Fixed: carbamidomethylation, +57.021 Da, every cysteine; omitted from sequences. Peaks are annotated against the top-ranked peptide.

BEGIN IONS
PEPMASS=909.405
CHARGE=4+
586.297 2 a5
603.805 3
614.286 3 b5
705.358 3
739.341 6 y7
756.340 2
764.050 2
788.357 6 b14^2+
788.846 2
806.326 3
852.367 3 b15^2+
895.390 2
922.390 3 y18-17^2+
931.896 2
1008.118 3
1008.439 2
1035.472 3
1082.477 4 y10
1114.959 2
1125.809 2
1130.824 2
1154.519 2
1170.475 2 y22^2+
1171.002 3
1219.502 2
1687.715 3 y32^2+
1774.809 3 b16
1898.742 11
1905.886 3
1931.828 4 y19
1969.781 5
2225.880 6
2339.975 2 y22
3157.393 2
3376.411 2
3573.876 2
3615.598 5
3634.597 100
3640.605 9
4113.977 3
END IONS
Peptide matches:
- FLSEHPGGEEVLLEQAGADATESFEDVGHSPDAR, carrying a calcium ion in place of two protons (+37.947 Da) at an undetermined site [low, 40%]
Observed mass: 3633.591 Da

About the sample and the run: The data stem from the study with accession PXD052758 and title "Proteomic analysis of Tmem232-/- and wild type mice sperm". organism=Mus musculus. Conditions of this sample: material: sperm from caudal epididymis; time: 8 weeks old; multiplexed genotypes: Tmem232 knockout and wild type. The protease here was trypsin. The data come from timsTOF Pro. Processing: isotope clusters collapsed and converted to charge 1; other peaks left as measured.